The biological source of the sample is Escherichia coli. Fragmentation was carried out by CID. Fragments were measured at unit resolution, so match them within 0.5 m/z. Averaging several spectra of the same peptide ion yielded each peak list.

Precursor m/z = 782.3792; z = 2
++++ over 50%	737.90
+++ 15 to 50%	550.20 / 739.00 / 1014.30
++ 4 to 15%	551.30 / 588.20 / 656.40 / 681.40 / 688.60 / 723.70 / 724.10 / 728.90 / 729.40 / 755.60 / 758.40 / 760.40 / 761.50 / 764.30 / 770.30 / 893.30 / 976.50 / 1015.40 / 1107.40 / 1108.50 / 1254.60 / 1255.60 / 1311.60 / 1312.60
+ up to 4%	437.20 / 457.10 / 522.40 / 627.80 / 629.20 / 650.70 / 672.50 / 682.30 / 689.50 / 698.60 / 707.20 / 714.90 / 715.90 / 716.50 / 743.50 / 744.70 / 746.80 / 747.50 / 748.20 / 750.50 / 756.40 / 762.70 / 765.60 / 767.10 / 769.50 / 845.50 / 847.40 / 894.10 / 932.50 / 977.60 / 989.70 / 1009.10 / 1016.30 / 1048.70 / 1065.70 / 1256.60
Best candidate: IHAEVPLSEMFGYA [99%]
Intensity explained: 59%; Source protein: Elongation factor G (fusA, P0A6M8); Location: 654-667; Order taken from the database: I1-V5, P6-L7
Identified fragments:
457.10  y4
588.20  y5
1014.30  y9
550.20  b5
760.40  b7
847.40  b8
976.50  b9
1107.40  b10
1254.60  b11
1311.60  b12
737.90  b13++
728.90  b13-H2O++
551.30  b5 13C
761.50  b7 13C
977.60  b9 13C
1015.40  y9 13C
1108.50  b10 13C
1255.60  b11 13C
1312.60  b12 13C